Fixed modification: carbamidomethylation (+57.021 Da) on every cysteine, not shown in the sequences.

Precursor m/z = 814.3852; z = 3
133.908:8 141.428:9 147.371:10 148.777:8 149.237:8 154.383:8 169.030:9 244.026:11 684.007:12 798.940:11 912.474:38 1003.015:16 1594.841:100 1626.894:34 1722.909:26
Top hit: EEDPM(+15.99)TQSMVETGPPRPAPLSR [0.60]
Annotated peaks: 912.474 -> y17++ | 1594.841 -> y15+ | 1722.909 -> y16+

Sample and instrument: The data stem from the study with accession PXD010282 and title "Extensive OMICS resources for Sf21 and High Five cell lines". Species in the dataset: Spodoptera frugiperda and Trichoplusia ni. Conditions of this sample: strain: High Five; material: cells; extract: tryptic peptides, high pH reversed-phase prefractionated; method: MaxQuant Andromeda peak list, HCD FTMS. Digestion enzyme: trypsin. Fragment peaks have been charge-reduced to 1+ wherever their charge could be determined.